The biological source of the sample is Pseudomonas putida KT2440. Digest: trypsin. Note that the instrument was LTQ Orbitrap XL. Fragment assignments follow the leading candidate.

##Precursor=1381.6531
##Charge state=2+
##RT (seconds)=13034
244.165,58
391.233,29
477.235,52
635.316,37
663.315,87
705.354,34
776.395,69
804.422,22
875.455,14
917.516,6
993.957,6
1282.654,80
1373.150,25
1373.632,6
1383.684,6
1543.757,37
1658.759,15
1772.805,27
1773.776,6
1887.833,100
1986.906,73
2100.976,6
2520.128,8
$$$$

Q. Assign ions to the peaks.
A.
  244.165 y2 +PK
  391.233 y3 +F
  705.354 y6 +NAE
  804.422 y7 +V
  917.516 y8 +L
  1282.654 y11 +PHM
  1383.684 y12 +T
  1543.757 y13 +C[Carbamidomethyl]
  1658.759 y14 +D
  1772.805 y15 +N
  1887.833 y16 +D
  1986.906 y17 +V
  993.957 y17^2
  477.235 b4
  663.315 b5 +W
  776.395 b6 +I
  875.455 b7 +V
  635.316 a5
  1373.150 precursor-NH3^2

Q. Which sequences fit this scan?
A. ALYEWIVDNDC[Carbamidomethyl]TPHMLVNAEFPK
Certainty: confident

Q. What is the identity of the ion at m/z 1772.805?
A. It is y15 at m/z 1772.805: the last 15 residues (NDCTPHMLVNAEFPK), charge 1+.

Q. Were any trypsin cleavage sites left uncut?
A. No, none.

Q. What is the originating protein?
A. ClpXP protease specificity-enhancing factor (sspB, Q88N91), residues 21 to 43.

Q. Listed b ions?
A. b4, b5, b6 and b7.